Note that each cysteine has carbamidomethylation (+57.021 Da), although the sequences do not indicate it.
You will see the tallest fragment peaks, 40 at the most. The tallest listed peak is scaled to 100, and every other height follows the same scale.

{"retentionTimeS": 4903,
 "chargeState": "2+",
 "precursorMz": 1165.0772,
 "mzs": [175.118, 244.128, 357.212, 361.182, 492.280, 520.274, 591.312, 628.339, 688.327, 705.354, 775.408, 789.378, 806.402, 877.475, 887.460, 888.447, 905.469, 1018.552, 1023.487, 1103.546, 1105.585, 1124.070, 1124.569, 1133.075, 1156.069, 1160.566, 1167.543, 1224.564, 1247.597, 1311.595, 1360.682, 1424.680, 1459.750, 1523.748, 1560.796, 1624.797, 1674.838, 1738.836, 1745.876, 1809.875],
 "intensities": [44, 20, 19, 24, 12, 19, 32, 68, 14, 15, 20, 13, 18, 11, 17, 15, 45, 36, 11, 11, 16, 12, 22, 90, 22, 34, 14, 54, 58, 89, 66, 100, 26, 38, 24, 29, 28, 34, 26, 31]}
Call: no peptide assigned
Measured neutral mass: 2328.140 Da

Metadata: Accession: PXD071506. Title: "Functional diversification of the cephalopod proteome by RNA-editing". The study's record names Homo sapiens and Doryteuthis pealeii. Proteolysis: trypsin. Instrument: Orbitrap Exploris 480 (fragmentation by HCD).